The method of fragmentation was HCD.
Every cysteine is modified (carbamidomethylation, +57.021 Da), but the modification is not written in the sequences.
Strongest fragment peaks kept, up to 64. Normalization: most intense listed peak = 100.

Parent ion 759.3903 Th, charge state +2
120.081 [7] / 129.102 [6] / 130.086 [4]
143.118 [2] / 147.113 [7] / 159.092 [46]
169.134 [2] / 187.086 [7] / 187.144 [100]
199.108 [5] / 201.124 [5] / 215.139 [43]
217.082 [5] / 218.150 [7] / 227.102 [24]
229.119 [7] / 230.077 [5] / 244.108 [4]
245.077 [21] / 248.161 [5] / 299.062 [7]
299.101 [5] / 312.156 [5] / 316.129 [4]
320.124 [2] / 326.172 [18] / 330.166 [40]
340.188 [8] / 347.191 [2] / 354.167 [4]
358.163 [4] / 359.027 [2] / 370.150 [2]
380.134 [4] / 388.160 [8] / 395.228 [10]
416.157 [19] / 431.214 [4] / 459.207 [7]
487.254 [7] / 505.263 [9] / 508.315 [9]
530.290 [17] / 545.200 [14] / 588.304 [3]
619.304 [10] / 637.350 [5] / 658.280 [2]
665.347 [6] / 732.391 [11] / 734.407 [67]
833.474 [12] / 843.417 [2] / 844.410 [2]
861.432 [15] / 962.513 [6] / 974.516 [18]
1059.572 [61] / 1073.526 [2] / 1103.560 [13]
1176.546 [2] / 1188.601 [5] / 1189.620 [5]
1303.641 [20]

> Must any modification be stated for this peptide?
Nope.

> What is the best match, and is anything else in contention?
#1 TLDEPEVPEIFTK 99%

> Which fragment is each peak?
147.11 is y1 | 248.16 is y2 | 395.23 is y3 | 508.32 is y4 | 637.35 is y5 | 734.41 is y6 | 833.47 is y7 | 962.51 is y8 | 1059.57 is y9 | 530.29 is y9(2+) | 1303.64 is y11 | 215.14 is b2 | 330.17 is b3 | 459.21 is b4 | 129.10 is y1-H2O | 130.09 is y1-NH3 | 312.16 is b3-H2O | 187.14 is a2 | 431.21 is a4 | 199.11 is internal EP-CO | 201.12 is internal LD-CO | 217.08 is internal DE-CO | 227.10 is internal EP | 229.12 is internal LD | 245.08 is internal DE | 326.17 is internal PEV | 340.19 is internal PEI | 358.16 is internal LDE | 487.25 is internal PEIF | 588.30 is internal PEIFT | 665.35 is internal PEVPEI | 120.08 is immonium F